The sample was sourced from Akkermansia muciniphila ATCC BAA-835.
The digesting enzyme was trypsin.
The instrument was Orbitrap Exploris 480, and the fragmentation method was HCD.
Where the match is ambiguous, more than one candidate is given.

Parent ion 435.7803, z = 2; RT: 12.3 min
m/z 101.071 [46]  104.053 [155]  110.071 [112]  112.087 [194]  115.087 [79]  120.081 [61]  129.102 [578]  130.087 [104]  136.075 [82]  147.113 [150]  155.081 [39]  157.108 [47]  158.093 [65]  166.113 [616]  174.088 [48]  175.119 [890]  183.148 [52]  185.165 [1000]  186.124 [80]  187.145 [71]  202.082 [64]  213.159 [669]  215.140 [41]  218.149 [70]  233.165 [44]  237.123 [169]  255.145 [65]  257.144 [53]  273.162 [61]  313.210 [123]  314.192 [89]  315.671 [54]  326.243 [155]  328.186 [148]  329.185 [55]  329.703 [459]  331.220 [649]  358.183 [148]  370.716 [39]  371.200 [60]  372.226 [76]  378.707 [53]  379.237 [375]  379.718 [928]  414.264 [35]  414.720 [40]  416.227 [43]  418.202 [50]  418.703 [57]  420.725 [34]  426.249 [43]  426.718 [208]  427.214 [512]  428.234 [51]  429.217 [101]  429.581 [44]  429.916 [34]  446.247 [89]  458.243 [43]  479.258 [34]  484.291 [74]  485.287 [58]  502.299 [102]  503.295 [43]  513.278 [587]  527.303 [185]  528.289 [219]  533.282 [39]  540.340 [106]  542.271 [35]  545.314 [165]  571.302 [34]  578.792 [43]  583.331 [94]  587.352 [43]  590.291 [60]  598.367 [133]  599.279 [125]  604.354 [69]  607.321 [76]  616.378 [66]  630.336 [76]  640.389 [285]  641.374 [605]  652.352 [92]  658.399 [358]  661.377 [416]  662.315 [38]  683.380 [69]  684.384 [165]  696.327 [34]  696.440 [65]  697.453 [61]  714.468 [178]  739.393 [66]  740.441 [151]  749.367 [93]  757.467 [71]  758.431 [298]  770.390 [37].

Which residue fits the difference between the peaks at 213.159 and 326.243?
The difference is 113.084, which corresponds to leucine or isoleucine (L/I), residue mass 113.084.

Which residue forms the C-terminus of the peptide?
Arginine (R)

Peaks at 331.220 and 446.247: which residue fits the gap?
Gap 115.027: aspartate (D), residue mass 115.027.

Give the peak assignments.
y1 +R 175.12 | y2 +R 331.22 | y3 +D 446.25 | y4 +V 545.31 | y4(2+) 273.16 | y5 +I 658.40 | y5(2+) 329.70 | y6 +V 757.47 | y6(2+) 379.24 | b2 +LV 213.16 | b3 +I 326.24 | b5 +VD 540.34 | b6 +R 696.44 | y1-H2O 157.11 | y1-NH3 158.09 | y2-H2O 313.21 | y2-NH3 314.19 | y3-H2O 428.23 | y3-NH3 429.22 | y4-H2O 527.30 | y4-NH3 528.29 | y5-H2O 640.39 | y5-NH3 641.37 | y6-NH3 740.44 | a2 185.17 | int. IVD 328.19 | int. VDR 371.20 | immonium R-NH3 112.09

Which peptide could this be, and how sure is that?
LVIVDRR (prob. 0.99)